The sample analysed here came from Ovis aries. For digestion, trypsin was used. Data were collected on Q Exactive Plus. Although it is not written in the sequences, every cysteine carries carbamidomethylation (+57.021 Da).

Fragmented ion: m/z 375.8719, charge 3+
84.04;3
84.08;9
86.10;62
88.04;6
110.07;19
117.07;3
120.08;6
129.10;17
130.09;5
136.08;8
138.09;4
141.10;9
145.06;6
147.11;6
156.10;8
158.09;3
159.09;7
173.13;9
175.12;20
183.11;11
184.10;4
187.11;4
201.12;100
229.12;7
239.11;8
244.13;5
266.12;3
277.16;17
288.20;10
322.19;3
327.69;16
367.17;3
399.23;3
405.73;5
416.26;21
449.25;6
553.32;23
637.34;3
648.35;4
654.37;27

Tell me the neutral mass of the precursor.
Multiplying (m/z − 1.00728) by 3 gives a neutral mass of 1124.594 Da.

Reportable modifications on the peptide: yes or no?
No.

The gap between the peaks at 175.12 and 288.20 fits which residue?
They sit 113.08 apart, and that matches leucine or isoleucine (L/I) (residue mass 113.08).

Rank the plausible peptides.
- DLSGVTHQLR, probability 0.99

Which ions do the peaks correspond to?
201.12 [a(2)], 86.10 [imm. L/I], 654.37 [y(5)], 553.32 [y(4)], 416.26 [y(3)], 175.12 [y(1)], 110.07 [imm. H], 277.16 [y(4)++], 327.69 [y(5)++], 288.20 [y(2)], 239.11 [int. TH], 229.12 [b(2)], 88.04 [a(1)], 449.25 [y(8)++], 145.06 [int. SG], 405.73 [y(7)++], 244.13 [int. SGV], 84.04 [imm. Q-NH3], 399.23 [y(3)-NH3], 367.17 [int. THQ], 266.12 [int. HQ], 117.07 [int. SG-CO], 158.09 [y(1)-NH3], 637.34 [y(5)-NH3]